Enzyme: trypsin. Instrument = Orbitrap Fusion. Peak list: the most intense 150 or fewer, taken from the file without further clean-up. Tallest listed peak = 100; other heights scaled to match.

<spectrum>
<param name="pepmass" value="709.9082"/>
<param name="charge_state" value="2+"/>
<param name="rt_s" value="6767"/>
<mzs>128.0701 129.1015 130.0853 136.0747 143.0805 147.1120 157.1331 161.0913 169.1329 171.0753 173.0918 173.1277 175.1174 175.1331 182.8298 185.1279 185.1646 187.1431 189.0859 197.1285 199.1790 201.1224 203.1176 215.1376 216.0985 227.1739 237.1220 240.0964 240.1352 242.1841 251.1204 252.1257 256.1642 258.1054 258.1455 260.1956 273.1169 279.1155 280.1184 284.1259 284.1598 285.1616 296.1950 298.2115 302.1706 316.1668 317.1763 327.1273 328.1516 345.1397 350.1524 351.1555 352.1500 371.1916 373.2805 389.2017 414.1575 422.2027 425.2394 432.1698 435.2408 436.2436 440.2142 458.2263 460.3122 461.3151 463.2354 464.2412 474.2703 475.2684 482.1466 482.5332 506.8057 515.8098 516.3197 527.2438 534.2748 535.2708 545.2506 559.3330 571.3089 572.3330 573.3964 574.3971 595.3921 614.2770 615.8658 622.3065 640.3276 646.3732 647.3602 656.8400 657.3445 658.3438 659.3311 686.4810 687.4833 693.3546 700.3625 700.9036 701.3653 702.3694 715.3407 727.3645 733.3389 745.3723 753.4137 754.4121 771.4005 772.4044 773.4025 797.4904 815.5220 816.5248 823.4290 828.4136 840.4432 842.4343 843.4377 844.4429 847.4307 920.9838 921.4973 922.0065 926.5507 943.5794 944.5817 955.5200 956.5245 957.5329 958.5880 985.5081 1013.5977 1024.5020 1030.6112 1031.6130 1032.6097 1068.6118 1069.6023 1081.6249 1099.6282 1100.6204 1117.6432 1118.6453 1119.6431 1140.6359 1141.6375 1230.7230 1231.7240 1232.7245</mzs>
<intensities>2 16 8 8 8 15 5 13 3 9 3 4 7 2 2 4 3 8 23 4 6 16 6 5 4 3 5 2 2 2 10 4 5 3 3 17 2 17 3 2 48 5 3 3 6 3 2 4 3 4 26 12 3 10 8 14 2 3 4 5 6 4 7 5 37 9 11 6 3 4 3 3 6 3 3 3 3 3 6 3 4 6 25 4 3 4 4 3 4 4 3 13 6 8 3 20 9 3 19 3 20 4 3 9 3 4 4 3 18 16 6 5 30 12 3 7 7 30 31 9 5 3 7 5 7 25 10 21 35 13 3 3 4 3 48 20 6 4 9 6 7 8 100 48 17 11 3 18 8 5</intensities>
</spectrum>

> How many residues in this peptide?
The peptide has 13 residues.

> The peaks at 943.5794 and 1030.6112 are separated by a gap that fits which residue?
Between the peaks lies a gap of 87.0318, matching serine (S), for which the residue mass is 87.0320.

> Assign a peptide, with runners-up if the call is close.
STISSQEIISIIK
Conf.: 99%

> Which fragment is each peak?
129.10: y1-H2O | 130.09: y1-NH3 | 147.11: y1 | 161.09: a2 | 171.08: b2-H2O | 173.13: int(IS-CO) | 187.14: int(TI-CO) | 189.09: b2 | 197.13: int(TI-H2O) | 199.18: int(II-CO) | 201.12: int(IS) | 215.14: int(TI) | 216.10: int(SQ) | 227.17: int(II) | 240.10: int(QE-H2O) | 242.18: y2-H2O | 258.11: int(QE) | 260.20: y2 | 284.16: b3-H2O | 285.16: b3-H2O M+1 | 302.17: b3 | 327.13: int(SQE-H2O) | 345.14: int(SQE) | 371.19: b4-H2O | 373.28: y3 | 389.20: b4 | 432.17: int(SSQE) | 458.23: b5-H2O | 460.31: y4 | 461.32: y4 M+1 | 506.81: y9-H2O++ | 515.81: y9++ | 573.40: y5 | 574.40: y5 M+1 | 615.87: y11++ | 686.48: y6 | 687.48: y6 M+1 | 700.90: precursor-H2O++ | 733.34: b7 | 815.52: y7 | 816.52: y7 M+1 | 828.41: b8-H2O | 926.55: y8-NH3 | 943.58: y8 | 944.58: y8 M+1 | 1030.61: y9 | 1031.61: y9 M+1 | 1032.61: y9 M+2 | 1099.63: y10-H2O | 1100.62: y10-NH3 | 1117.64: y10 | 1118.65: y10 M+1 | 1119.64: y10 M+2 | 1230.72: y11 | 1231.72: y11 M+1 | 1232.72: y11 M+2
Probable co-eluting peptide: FMAIIAAPEGLER, 2+, precursor 709.38. Ions: 175.12: y1 | 279.12: b2 | 350.15: b3 | 463.24: b4 | 647.36: b6 | 700.36: y6 | 771.40: y7 | 842.43: y8 | 955.52: y9